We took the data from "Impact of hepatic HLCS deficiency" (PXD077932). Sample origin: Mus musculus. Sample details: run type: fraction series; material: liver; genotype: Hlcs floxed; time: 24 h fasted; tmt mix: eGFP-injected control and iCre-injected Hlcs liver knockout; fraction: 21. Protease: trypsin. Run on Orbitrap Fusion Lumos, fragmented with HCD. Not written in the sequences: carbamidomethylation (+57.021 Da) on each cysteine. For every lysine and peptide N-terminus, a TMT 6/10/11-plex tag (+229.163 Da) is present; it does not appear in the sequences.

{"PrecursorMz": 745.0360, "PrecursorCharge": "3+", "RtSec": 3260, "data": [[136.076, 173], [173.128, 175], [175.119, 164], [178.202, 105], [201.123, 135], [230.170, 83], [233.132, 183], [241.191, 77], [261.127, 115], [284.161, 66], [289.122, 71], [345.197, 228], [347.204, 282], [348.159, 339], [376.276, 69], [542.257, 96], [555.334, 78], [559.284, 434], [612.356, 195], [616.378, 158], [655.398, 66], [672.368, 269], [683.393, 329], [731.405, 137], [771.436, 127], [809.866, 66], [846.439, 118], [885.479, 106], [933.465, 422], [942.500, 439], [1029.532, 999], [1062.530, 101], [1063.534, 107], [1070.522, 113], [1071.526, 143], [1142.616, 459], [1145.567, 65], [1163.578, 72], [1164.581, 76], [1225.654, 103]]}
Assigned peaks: 136.08 is immonium Y, 175.12 is y1, 230.17 is cleaved tag, 345.20 is b1, 555.33 is b3, 612.36 is b4, 616.38 is y5, 655.40 is a5, 683.39 is b5, 731.41 is y6, 933.47 is y8, 1062.53 is b8, 1063.53 is b8 13C, 1070.52 is y9, 1071.53 is y9 13C, 1145.57 is b9-H2O, 1163.58 is b9, 1164.58 is b9 13C
Peptide call: DPLGAYSETHSDDITQVR (prob. 0.99)
Monoisotopic mass: 2232.0861 Da
Error: +0.0 ppm
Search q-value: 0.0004
From protein: WD repeat-containing protein 89 (Wdr89, Q9D0R9)